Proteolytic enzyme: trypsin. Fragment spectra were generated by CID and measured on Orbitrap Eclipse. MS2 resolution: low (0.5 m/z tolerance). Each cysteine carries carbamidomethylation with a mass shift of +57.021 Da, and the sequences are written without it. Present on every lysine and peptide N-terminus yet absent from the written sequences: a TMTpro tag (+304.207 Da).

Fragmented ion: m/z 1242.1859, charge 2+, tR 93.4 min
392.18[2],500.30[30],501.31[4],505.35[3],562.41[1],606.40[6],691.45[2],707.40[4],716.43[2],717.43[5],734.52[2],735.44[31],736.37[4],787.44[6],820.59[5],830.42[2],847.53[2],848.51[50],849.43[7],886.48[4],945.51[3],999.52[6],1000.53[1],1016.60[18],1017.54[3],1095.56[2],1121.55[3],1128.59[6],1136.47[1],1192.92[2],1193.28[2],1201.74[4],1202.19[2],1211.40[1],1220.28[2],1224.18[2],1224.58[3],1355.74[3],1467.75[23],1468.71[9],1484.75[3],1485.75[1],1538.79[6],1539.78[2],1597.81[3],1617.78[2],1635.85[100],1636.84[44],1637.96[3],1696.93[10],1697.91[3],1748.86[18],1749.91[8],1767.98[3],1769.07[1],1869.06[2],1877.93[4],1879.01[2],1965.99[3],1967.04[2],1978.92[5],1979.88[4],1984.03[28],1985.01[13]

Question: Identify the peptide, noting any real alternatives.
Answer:
* SLTELPAPEIELVATDPVER, 99%

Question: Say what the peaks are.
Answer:
m/z 500.30: y4
m/z 501.31: y4 13C
m/z 505.35: b2
m/z 606.40: b3
m/z 707.40: a4
m/z 716.43: y6
m/z 717.43: b4-H2O
m/z 735.44: b4
m/z 736.37: b4 13C
m/z 787.44: y7
m/z 820.59: a5
m/z 848.51: b5
m/z 849.43: b5 13C
m/z 886.48: y8
m/z 945.51: b6
m/z 999.52: y9
m/z 1000.53: y9 13C
m/z 1016.60: b7
m/z 1017.54: b7 13C
m/z 1128.59: y10
m/z 1355.74: b10
m/z 1467.75: y13
m/z 1468.71: y13 13C
m/z 1484.75: b11
m/z 1485.75: b11 13C
m/z 1538.79: y14
m/z 1539.78: y14 13C
m/z 1597.81: b12
m/z 1635.85: y15
m/z 1636.84: y15 13C
m/z 1696.93: b13
m/z 1697.91: b13 13C
m/z 1748.86: y16
m/z 1749.91: y16 13C
m/z 1767.98: b14
m/z 1769.07: b14 13C
m/z 1869.06: b15
m/z 1877.93: y17
m/z 1879.01: y17 13C
m/z 1965.99: b16-H2O
m/z 1978.92: y18
m/z 1979.88: y18 13C
m/z 1984.03: b16
m/z 1985.01: b16 13C

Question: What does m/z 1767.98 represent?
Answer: m/z 1767.98: b14, the first 14 residues (SLTELPAPEIELVA), charge 1+.